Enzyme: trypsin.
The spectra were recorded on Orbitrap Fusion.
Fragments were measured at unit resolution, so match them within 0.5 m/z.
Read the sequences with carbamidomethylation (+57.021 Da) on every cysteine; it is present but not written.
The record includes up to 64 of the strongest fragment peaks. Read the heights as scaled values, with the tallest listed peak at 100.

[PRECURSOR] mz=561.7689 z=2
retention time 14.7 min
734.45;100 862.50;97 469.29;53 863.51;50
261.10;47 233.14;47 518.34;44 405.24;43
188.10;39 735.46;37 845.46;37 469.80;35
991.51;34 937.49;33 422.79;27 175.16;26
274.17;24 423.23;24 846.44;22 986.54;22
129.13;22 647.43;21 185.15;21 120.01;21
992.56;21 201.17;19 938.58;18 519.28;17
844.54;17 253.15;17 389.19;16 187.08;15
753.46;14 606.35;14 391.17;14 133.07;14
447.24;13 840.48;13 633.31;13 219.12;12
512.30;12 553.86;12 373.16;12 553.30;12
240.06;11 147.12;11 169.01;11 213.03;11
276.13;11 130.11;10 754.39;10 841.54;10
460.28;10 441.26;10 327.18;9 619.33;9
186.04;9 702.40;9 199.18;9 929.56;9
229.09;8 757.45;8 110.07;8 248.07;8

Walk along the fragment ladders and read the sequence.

The neutral mass of the precursor (m/z 561.7689, 2+) is 1121.523 Da.

y ions: C-terminus first, starting mass water plus a proton (19.018):
y1 175.16: +156.14 = R
y2 274.17: +99.01 = V
y3 405.24: +131.07 = M
y4 518.34: +113.10 = L/I
y5 647.43: +129.09 = E
y6 734.45: +87.02 = S
y7 862.50: +128.05 = K/Q
y8 991.51: +129.01 = E
Remainder from the last y ion to MH+: 131.02 = M

The b-ion series, read from the N-terminus, with a start of 1.007 (one proton):
b2 261.10: +260.09 = a gap that may be E + M, or F + L/I, or L/I + M(+15.99), or P + Y (this step gives no order)
b3 389.19: +128.09 = K/Q

Calculated mass 1121.521 Da; matched peptide MEQSELMVR. Caveat: nothing in these steps tells L from I or K from Q.

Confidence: very high
Peaks accounted for:
  734.45 y6
  862.50 y7
  863.51 y7 M+1
  261.10 b2
  233.14 a2
  518.34 y4
  405.24 y3
  735.46 y6 M+1
  845.46 y7-NH3
  991.51 y8
  175.16 y1
  274.17 y2
  846.44 y7-NH3 M+1
  647.43 y5
  992.56 y8 M+1
  519.28 y4 M+1
  389.19 b3